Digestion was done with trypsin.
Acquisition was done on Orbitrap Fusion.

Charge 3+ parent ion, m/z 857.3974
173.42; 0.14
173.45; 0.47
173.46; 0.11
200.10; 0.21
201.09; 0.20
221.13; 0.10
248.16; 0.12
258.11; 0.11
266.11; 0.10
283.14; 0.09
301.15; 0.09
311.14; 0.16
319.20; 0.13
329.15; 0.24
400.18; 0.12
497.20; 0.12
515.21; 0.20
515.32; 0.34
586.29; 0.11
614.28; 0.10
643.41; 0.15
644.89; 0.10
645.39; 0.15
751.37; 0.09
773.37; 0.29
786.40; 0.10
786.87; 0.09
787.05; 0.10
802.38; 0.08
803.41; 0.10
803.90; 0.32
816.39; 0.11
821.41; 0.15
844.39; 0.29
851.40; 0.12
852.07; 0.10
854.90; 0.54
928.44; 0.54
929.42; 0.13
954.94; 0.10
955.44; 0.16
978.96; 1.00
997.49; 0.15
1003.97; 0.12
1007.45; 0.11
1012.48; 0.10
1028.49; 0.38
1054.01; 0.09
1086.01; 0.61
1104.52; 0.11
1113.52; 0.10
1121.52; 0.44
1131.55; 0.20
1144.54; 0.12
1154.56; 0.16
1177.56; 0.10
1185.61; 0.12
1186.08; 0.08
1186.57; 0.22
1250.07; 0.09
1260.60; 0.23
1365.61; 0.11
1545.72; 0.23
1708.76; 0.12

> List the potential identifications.
AGAEADVTFYGDLEDEEDKPVATK
ID confidence: almost certain

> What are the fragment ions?
248.16 y2
319.20 y3
515.32 y5
643.41 y6
1131.55 y10
1260.60 y11
1545.72 y14
773.37 y14(2+)
854.90 y15(2+)
928.44 y16(2+)
978.96 y17(2+)
1028.49 y18(2+)
1086.01 y19(2+)
1121.52 y20(2+)
1250.07 y23(2+)
200.10 b3
329.15 b4
400.18 b5
515.21 b6
614.28 b7
311.14 b4-18
497.20 b6-18
844.39 b9-18
1007.45 b10-18
301.15 a4
851.40 precursor-18(3+)
201.09 internal AE
258.11 internal GAE

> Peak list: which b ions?
b3, b4, b5, b6 and b7.

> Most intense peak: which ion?
You are looking at y17(2+) at m/z 978.96, which corresponds to the last 17 residues (TFYGDLEDEEDKPVATK), charge 2+.

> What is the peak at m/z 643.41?
The annotation at m/z 643.41 is y6, which stands for the last 6 residues (KPVATK), charge 1+.

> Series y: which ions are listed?
y2, y3, y5, y6, y10, y11, y14, y15, y16, y17, y18, y19, y20 and y23.